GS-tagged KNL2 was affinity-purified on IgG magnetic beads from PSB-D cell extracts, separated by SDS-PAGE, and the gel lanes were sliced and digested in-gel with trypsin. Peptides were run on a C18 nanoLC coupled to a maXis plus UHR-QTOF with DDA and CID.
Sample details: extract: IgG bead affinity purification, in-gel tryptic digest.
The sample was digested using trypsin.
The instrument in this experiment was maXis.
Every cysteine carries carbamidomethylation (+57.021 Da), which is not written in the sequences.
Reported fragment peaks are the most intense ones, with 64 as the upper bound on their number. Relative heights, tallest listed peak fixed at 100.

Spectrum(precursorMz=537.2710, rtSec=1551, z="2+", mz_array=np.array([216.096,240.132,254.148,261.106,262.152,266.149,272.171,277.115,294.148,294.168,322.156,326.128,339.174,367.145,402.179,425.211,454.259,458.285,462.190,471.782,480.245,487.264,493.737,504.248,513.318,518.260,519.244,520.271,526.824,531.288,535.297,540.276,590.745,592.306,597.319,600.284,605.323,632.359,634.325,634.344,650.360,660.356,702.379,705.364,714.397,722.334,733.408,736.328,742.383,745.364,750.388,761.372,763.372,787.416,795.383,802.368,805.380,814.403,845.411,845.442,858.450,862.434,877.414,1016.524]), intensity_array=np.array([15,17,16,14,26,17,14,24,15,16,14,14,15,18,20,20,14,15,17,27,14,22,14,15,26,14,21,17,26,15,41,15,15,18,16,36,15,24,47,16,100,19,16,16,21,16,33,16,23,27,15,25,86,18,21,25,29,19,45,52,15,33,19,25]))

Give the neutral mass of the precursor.
The m/z less the proton mass (1.00728), all multiplied by 2, is 1072.527 Da.

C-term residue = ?
Arginine, i.e. R.

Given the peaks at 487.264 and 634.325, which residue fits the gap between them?
The peaks are 147.061 apart, matching phenylalanine (F) with residue mass 147.068.

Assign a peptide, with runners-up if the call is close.
NPVEFSQPR
Confidence: 99%

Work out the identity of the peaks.
272.171: y2; 294.148: b3-17; 480.245: y8^2; 487.264: y4; 634.325: y5; 745.364: y6-18; 763.372: y6; 802.368: b7; 845.411: y7-17; 862.434: y7

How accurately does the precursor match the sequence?
Calculated m/z 537.2724 implies an error of -2.5 ppm.